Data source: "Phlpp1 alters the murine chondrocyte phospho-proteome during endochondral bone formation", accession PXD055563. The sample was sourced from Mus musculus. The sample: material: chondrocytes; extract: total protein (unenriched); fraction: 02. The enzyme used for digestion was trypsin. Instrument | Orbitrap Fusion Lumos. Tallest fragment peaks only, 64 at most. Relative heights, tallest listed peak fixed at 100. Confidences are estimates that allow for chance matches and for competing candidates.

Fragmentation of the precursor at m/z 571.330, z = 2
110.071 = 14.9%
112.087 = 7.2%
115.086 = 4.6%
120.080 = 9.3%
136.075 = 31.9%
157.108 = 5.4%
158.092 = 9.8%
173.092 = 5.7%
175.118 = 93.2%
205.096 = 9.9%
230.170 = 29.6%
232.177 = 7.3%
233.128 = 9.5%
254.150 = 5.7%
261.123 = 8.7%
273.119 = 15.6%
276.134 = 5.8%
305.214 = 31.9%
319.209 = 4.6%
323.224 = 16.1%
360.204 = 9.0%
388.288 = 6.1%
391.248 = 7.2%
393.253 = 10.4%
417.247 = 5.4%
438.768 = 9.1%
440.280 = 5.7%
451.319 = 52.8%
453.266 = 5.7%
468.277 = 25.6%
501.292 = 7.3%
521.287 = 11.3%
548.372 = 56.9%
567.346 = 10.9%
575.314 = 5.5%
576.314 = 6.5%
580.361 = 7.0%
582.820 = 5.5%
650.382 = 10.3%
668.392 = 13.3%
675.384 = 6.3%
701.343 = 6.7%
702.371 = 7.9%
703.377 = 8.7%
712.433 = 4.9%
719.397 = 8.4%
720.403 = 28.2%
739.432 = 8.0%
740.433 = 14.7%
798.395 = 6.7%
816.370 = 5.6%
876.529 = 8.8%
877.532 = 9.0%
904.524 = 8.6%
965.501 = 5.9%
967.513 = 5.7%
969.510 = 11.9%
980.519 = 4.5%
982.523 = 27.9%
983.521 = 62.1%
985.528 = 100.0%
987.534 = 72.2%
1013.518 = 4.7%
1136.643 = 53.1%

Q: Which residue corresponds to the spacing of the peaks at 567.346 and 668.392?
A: The residue matching the gap of 101.046 is threonine (T), residue mass 101.048.

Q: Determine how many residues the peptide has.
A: Residue count: 7.

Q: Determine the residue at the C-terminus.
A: Arginine, R.

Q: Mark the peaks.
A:
m/z 112.09: imm R-NH3
m/z 136.08: imm Y
m/z 157.11: y1-H2O
m/z 158.09: y1-NH3
m/z 175.12: y1
m/z 273.12: y2-NH3
m/z 305.21: intact tag
m/z 440.28: a1
m/z 468.28: b1
m/z 567.35: b2
m/z 575.31: y5
m/z 650.38: b3-H2O
m/z 668.39: b3
m/z 739.43: b4

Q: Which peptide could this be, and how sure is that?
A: {"(+304.21)-YVTAIDR": 0.95}

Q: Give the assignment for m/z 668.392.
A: What appears at m/z 668.392 is b3, namely the first 3 residues (YVT), charge 1+.